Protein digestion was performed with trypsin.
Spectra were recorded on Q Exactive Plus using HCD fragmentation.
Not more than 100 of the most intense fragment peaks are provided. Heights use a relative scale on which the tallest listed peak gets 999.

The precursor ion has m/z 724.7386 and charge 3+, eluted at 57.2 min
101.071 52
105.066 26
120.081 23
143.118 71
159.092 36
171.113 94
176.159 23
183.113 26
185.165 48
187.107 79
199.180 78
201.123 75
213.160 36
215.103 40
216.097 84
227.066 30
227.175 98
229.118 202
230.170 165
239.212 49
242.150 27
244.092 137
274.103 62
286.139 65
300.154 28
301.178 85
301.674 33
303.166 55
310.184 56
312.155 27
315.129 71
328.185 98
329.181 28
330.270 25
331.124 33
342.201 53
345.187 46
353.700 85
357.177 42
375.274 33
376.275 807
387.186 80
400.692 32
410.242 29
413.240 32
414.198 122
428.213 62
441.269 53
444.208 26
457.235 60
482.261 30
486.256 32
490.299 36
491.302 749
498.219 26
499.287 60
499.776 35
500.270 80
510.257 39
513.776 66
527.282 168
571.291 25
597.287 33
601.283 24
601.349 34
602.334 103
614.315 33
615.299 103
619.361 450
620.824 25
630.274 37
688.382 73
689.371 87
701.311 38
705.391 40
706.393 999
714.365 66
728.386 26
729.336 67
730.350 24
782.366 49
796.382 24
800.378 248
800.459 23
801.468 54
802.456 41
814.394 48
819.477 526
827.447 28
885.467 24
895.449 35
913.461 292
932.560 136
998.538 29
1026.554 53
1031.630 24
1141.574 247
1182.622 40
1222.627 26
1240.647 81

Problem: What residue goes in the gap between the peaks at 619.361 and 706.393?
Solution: A difference of 87.032 is observed; it matches serine (S), residue mass 87.032.

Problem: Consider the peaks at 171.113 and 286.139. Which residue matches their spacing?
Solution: gap=115.026; residue=aspartate (D); residue mass=115.027

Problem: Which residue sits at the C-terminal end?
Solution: The residue is lysine (K).

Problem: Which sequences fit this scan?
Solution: VADQISDAILDVILSQDK[TMT6plex]
Estimated confidence: 99%
Close rivals: none close

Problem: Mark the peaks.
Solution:
ion	m/z
immonium Q	101.07
a_2	143.12
b_2	171.11
int. IS-H2O	183.11
int. VI-CO	185.17
int. DV-CO	187.11
int. IL-CO	199.18
int. IS	201.12
int. VI	213.16
int. DV	215.10
int. SQ	216.10
int. IL	227.18
int. LD	229.12
intact tag	230.17
int. QI	242.15
int. DQ	244.09
int. SDA	274.10
b_3	286.14
int. DAI	300.15
y_3-H2O++	301.18
y_3-NH3++	301.67
y_3++	310.18
int. ADQ	315.13
int. LDV	328.19
int. QIS	329.18
int. SQD	331.12
int. ILD	342.20
y_4-NH3++	345.19
y_4++	353.70
int. DQI	357.18
y_1	376.28
int. ISDA	387.19
y_5++	410.24
int. DAIL	413.24
b_4	414.20
int. ADQI	428.21
int. ILDV	441.27
int. DQIS	444.21
y_2	491.30
a_5	499.29
b_5-NH3	510.26
b_5	527.28
b_6-NH3	597.29
y_3-H2O	601.35
y_3-NH3	602.33
b_6	614.32
y_3	619.36
y_4-H2O	688.38
y_4-NH3	689.37
y_4	706.39
b_7	729.34
b_8-H2O	782.37
b_8	800.38
y_5-H2O	801.47
y_5-NH3	802.46
y_5	819.48
a_9	885.47
b_9-H2O	895.45
b_9	913.46
y_6	932.56
b_10	1026.55
y_7	1031.63
b_11	1141.57
b_12-H2O	1222.63
b_12	1240.65